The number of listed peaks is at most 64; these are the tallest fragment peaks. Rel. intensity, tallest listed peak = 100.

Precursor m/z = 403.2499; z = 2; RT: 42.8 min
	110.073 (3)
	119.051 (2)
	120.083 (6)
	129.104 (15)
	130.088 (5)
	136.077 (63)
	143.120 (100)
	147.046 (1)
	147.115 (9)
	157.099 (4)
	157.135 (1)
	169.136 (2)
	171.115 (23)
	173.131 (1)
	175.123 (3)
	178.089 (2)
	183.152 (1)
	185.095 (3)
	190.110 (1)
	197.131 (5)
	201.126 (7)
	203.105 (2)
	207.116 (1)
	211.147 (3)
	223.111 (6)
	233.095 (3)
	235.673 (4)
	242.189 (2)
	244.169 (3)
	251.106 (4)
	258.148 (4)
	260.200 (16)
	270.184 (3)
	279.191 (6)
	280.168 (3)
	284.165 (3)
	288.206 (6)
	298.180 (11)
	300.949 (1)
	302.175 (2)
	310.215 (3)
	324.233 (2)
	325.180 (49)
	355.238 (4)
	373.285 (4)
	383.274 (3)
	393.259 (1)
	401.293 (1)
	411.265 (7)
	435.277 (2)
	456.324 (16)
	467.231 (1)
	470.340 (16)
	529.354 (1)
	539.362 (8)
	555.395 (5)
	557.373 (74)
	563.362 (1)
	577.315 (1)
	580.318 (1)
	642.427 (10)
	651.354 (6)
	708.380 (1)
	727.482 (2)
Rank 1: YSVPVLK
Confidence: 99%
Competing matches: none found
Chemical formula: C39H64N8O10
Explained intensity: 28%
Bond coverage: 5 of 6
Observed mass: 804.485 Da
Marked peaks:
* 129.104 = y(1)-H2O
* 130.088 = y(1)-NH3
* 136.077 = Y immonium
* 147.115 = y(1)
* 223.111 = a(2)
* 233.095 = b(2)-H2O
* 242.189 = y(2)-H2O
* 251.106 = b(2)
* 260.200 = y(2)
* 284.165 = internal-SVP
* 310.215 = internal-PVL
* 456.324 = y(4)
* 555.395 = y(5)
* 642.427 = y(6)

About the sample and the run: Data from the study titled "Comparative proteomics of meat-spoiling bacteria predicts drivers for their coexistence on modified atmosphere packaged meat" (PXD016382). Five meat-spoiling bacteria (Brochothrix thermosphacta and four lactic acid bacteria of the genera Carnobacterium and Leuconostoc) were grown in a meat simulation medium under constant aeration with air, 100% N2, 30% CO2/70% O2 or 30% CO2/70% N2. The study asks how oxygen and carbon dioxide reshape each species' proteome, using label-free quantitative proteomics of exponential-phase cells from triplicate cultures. The sample: material: bacterial cells; medium: meat simulation medium; time: exponential growth phase. Digestion: trypsin. Instrument and fragmentation method: Q Exactive HF-X, HCD.